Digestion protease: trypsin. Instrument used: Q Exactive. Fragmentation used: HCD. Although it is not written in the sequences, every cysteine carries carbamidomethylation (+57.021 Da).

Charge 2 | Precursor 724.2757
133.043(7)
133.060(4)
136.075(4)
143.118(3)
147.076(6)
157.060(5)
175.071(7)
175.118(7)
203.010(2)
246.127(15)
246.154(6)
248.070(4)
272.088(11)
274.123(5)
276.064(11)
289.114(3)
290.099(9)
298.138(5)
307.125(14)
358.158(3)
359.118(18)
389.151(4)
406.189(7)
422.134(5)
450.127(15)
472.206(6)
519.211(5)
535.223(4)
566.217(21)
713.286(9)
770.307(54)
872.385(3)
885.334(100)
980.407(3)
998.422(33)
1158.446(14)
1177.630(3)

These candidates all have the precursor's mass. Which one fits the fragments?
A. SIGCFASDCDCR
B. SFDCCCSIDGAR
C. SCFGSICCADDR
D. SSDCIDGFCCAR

Option D: SSDCIDGFCCAR.

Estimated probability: 99%
Identified fragments:
885.334  y7
770.307  y6
998.422  y8
566.217  y4
246.127  int CI-CO
450.127  b4
1158.446  y9
272.088  b3-H2O
276.064  int DC
290.099  b3
713.286  y5
175.071  b2
133.043  imm C(cam)
175.118  y1
406.189  y3
246.154  y2
147.076  a2
157.060  b2-H2O
422.134  a4
274.123  int CI
248.070  int DC-CO
389.151  int DCI
980.407  y8-H2O